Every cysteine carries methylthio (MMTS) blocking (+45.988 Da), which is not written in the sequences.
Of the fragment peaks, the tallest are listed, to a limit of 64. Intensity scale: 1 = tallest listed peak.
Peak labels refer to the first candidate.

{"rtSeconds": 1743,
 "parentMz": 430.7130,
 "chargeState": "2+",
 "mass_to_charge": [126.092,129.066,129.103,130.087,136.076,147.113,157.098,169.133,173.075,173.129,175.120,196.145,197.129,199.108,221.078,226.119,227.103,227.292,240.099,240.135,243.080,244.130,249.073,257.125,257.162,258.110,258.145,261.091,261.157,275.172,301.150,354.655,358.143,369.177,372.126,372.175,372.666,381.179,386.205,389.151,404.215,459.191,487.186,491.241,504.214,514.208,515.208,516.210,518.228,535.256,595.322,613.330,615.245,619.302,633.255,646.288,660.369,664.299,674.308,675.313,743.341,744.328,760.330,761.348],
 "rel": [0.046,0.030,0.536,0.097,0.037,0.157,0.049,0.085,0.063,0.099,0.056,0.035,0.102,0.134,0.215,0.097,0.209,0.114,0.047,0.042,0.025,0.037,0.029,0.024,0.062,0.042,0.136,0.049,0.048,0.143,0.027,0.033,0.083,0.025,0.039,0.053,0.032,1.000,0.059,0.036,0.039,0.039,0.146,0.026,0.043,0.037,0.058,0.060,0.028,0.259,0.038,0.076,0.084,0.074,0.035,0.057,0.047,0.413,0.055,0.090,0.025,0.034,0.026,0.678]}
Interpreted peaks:
381.179 → y6(2+)
761.348 → y6
129.103 → y1-H2O
664.299 → y5
535.256 → y4
227.103 → int. PE
147.113 → y1
487.186 → int. PEME
275.172 → y2
258.145 → y2-NH3
199.108 → int. PE-CO
197.129 → b2
130.087 → y1-NH3
169.133 → a2
615.245 → int. PEMEQ
358.143 → int. PEM
257.162 → y2-H2O
386.205 → y3-H2O
646.288 → y5-H2O
372.175 → y6-H2O(2+)
261.091 → int. EM
240.099 → int. EQ-H2O
258.110 → int. EQ
404.215 → y3
389.151 → int. MEQ
744.328 → y6-NH3
372.666 → y6-NH3(2+)
518.228 → y4-NH3
243.080 → int. EM-H2O
743.341 → y6-H2O
Match: VPEMEQK
Estimated confidence: confident, 99%
Calculated monoisotopic mass: 859.4110 Da | Precursor error: +0.6 ppm | Bonds covered: 6 of 6 | Neutral mass: 859.411 Da | Order not shown by the fragments: none

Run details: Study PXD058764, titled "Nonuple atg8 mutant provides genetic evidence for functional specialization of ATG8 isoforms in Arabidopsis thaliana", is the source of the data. Source species: Arabidopsis thaliana. Experimental condition: strain: Col-0; material: seedlings, 7-day-old; extract: streptavidin pull-down of biotinylated proteins, on-bead trypsin digest. Digestion: trypsin. The mass spectrometer used was Orbitrap Exploris 480, with HCD as the fragmentation method.